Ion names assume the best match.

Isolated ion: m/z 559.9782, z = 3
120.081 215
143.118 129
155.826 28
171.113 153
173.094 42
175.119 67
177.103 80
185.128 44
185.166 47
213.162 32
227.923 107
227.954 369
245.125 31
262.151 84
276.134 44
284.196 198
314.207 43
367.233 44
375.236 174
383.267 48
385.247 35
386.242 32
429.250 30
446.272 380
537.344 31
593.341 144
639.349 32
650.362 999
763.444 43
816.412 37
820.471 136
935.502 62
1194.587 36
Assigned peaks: 175.119 [y1], 262.151 [y2], 375.236 [y3], 446.272 [y4], 593.341 [y5], 650.362 [y6], 763.444 [y7], 820.471 [y8], 935.502 [y9], 171.113 [b2], 284.196 [b3], 383.267 [b4], 245.125 [y2-NH3], 429.250 [y4-NH3], 537.344 [b6-H2O], 143.118 [a2], 173.094 [int TA], 185.128 [int AL], 185.166 [int LV-CO], 213.162 [int LV], 276.134 [int GFA], 314.207 [int LVT], 385.247 [int ALVT], 120.081 [immonium F]
What it could be:
- VALVTASTDGIGFAISR (confidence 99%)
Modified residues: none; Formula: C74H124N20O24; Calculated monoisotopic mass: 1676.9097 Da; Error: +1.8 ppm; Intensity explained: 81%; Bond coverage: 12 of 16

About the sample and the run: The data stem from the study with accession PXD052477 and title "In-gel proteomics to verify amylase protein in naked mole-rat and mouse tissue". Species listed for the study: Mus musculus and Heterocephalus glaber. Conditions of this sample: extract: in-gel tryptic digest. Proteins were digested with trypsin. MS2 spectra: HCD, acquired on Orbitrap Exploris 480.